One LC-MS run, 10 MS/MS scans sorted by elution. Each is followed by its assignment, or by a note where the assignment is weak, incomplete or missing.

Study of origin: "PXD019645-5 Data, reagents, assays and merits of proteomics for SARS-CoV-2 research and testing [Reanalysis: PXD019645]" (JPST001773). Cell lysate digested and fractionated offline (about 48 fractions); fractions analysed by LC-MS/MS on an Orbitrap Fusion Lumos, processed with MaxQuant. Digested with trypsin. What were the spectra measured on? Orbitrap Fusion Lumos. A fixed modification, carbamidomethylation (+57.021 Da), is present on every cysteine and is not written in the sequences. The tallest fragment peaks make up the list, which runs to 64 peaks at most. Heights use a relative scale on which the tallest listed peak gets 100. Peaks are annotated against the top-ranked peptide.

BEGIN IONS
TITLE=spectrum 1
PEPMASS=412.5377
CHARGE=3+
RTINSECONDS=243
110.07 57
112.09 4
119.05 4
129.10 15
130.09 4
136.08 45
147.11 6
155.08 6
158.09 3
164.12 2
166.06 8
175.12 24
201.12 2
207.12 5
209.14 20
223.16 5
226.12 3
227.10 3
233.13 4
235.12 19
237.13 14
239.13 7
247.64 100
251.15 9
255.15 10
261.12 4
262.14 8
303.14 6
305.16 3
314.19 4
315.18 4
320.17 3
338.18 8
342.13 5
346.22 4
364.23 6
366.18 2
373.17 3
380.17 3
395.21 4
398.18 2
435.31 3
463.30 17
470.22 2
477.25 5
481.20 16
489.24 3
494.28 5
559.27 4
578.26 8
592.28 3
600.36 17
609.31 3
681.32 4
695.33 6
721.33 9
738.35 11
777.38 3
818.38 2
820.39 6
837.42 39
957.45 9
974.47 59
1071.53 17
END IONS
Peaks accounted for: nothing assigned
Call: no confident match
A peptide near this m/z would explain some peaks: YPHVEDYRR, 3+, precursor 412.20. Ions: y1 175.12, b2 261.12, b3 398.18, y3 494.28, y4 609.31, y5 738.35, y6 837.42, y7 974.47, y8 1071.53

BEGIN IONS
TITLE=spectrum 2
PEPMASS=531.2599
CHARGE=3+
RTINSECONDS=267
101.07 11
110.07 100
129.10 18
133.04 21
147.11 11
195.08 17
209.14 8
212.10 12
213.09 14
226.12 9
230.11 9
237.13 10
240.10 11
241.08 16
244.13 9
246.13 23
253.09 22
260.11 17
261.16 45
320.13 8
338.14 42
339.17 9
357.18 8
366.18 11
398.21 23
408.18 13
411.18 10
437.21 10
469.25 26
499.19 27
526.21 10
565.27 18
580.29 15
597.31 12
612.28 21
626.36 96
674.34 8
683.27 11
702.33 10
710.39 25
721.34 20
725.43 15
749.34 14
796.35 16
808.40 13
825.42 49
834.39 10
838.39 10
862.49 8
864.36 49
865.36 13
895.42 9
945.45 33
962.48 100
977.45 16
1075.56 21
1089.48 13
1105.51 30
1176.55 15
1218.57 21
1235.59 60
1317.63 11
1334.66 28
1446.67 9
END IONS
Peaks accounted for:
101.07 → a1
110.07 → immonium H
129.10 → y1-H2O
133.04 → immonium C(cam)
147.11 → y1
230.11 → a2
240.10 → b2-H2O
241.08 → b2-NH3
244.13 → y2-NH3
253.09 → internal HD
260.11 → internal VC
261.16 → y2
339.17 → b3-H2O
357.18 → b3
366.18 → internal IHD
398.21 → y3
411.18 → internal CIH
469.25 → y4
499.19 → b4-H2O
526.21 → internal CIHD
580.29 → y5-NH3
597.31 → y5
612.28 → b5-H2O
710.39 → y6
749.34 → b6-H2O
808.40 → y7-NH3
825.42 → y7
864.36 → b7-H2O
865.36 → b7-NH3
945.45 → y8-NH3
962.48 → y8
977.45 → b8-H2O
1075.56 → y9
1105.51 → b9-H2O
1176.55 → b10-H2O
1218.57 → y10-NH3
1235.59 → y10
1317.63 → y11-NH3
1334.66 → y11
1446.67 → y12-NH3
Call: QEVCIHDLQAHNK
Confidence in the match: very high
Not ruled out: none
Modifications: only the fixed ones
Precursor error: +0.4 ppm
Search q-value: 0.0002

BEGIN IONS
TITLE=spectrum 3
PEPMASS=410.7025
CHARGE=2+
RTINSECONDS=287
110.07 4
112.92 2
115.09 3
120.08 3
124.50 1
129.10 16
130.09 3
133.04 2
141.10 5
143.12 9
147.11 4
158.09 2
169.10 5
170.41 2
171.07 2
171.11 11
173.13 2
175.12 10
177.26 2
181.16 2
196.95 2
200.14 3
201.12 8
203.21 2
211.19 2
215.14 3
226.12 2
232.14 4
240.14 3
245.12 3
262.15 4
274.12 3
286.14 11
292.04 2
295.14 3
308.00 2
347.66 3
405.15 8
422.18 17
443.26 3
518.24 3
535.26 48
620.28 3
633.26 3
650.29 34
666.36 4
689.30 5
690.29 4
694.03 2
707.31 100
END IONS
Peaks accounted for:
133.04 → immonium C(cam)
143.12 → a2
158.09 → y1-NH3
171.11 → b2
173.13 → internal IS-CO
175.12 → y1
201.12 → internal IS
245.12 → y2-NH3
262.15 → y2
274.12 → internal CI
286.14 → b3
518.24 → y4-NH3
535.26 → y4
633.26 → y5-NH3
650.29 → y5
689.30 → y6-H2O
690.29 → y6-NH3
707.31 → y6
Call: LGDCISR
Confidence in the match: moderate
Not ruled out: none

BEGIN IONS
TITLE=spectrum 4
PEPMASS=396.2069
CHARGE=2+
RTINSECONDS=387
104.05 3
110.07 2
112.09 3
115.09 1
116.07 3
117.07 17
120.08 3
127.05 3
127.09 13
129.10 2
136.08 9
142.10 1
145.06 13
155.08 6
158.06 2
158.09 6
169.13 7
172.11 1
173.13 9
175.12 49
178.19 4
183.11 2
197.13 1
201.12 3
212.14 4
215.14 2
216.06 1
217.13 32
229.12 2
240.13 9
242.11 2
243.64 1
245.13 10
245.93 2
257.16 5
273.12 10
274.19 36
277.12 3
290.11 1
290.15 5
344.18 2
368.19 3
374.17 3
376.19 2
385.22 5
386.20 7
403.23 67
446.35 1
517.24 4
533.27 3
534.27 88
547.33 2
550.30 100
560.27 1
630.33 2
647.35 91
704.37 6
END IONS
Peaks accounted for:
112.09 → immonium R-NH3
117.07 → a2
120.08 → immonium F
127.05 → b2-H2O
127.09 → internal GP-CO
145.06 → b2
155.08 → internal GP
158.09 → y1-NH3
175.12 → y1
201.12 → internal EV-CO
217.13 → internal PF-CO
229.12 → internal EV
242.11 → b3
245.13 → internal PF
257.16 → y2-NH3
274.19 → y2
277.12 → internal FE
374.17 → internal PFE
376.19 → internal FEV
385.22 → y3-H2O
386.20 → y3-NH3
403.23 → y3
533.27 → y4-NH3
550.30 → y4
630.33 → y5-NH3
647.35 → y5
704.37 → y6
Call: SGPFEVR
Confidence in the match: moderate
Not ruled out: GSIMLDR [very low]
The fragments do not clearly separate these candidates.

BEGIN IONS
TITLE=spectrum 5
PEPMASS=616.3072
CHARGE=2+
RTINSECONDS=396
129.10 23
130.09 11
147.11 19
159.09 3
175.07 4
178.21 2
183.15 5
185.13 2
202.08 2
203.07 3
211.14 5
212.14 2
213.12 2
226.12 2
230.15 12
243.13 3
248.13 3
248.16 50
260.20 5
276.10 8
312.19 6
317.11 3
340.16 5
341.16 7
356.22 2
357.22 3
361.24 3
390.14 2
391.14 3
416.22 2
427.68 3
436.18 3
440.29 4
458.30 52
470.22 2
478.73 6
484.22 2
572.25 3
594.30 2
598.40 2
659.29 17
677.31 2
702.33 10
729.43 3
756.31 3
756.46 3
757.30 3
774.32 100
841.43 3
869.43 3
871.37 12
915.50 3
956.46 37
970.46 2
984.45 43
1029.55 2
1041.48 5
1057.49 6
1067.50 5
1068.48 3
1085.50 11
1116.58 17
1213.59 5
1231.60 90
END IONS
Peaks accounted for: nothing assigned
Call: not identified

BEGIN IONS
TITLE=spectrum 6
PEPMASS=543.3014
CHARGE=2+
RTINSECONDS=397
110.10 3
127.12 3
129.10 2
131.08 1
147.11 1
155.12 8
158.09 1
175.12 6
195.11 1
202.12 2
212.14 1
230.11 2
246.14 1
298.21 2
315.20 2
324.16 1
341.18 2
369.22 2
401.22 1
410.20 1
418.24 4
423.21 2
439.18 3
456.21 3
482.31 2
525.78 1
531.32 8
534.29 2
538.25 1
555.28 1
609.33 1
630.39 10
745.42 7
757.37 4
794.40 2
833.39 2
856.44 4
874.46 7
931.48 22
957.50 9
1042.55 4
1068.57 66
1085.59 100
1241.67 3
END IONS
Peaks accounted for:
158.09 → y1-NH3
175.12 → y1
401.22 → y3-NH3
418.24 → y3
439.18 → b4-NH3
456.21 → b4
531.32 → y4
534.29 → p-H2O^2
538.25 → b5-NH3
555.28 → b5
630.39 → y5
1085.59 → p
Call: [Acetyl]-NIGEVLDKR
Confidence in the match: moderate
Not ruled out: none

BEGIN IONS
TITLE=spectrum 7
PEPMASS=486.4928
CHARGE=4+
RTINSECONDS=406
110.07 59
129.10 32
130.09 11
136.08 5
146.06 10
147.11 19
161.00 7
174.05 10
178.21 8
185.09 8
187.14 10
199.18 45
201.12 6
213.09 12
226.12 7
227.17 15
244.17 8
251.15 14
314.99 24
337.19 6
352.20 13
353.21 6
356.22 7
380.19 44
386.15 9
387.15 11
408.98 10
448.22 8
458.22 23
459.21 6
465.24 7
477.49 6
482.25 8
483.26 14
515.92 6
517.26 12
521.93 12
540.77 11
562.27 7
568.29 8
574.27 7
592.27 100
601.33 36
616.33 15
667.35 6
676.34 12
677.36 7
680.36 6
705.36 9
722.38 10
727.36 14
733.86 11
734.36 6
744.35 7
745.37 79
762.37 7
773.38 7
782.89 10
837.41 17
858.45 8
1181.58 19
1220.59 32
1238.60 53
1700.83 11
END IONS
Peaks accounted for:
129.10 → y1-H2O
130.09 → y1-NH3
136.08 → immonium Y
147.11 → y1
244.17 → y2
517.26 → internal RNVM[Oxidation]
592.27 → b5
676.34 → y10^2
677.36 → a6
705.36 → b6
1220.59 → y9-H2O
1238.60 → y9
Call: NYEKGLEWYRNVM[Oxidation]PK
Confidence in the match: moderate
Not ruled out: none

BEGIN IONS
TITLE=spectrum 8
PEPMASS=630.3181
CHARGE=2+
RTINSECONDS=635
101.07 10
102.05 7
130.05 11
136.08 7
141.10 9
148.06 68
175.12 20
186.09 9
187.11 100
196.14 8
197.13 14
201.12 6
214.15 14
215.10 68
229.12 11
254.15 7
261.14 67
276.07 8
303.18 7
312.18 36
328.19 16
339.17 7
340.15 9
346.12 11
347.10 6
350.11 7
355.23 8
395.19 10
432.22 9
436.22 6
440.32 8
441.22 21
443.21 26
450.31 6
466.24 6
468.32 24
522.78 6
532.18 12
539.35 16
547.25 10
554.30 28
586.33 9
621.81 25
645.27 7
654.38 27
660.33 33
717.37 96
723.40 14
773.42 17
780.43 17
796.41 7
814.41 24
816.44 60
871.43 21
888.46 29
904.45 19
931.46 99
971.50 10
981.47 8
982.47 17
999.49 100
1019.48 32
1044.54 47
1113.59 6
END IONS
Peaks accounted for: nothing assigned
Call: none found

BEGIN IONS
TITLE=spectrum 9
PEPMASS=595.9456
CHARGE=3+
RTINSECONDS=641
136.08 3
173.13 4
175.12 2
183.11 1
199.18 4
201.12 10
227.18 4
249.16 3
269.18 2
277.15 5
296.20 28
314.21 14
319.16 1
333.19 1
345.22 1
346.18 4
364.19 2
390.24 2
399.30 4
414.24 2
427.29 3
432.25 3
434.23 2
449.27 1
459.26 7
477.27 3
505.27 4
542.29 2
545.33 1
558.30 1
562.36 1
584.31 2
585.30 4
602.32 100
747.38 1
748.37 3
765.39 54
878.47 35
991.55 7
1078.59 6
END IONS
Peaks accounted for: nothing assigned
Call: unknown

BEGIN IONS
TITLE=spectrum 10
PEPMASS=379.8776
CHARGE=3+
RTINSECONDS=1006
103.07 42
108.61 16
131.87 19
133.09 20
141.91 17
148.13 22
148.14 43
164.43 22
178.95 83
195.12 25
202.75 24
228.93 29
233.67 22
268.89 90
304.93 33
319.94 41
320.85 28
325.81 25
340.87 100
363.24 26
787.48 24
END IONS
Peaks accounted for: nothing assigned
Call: no reliable match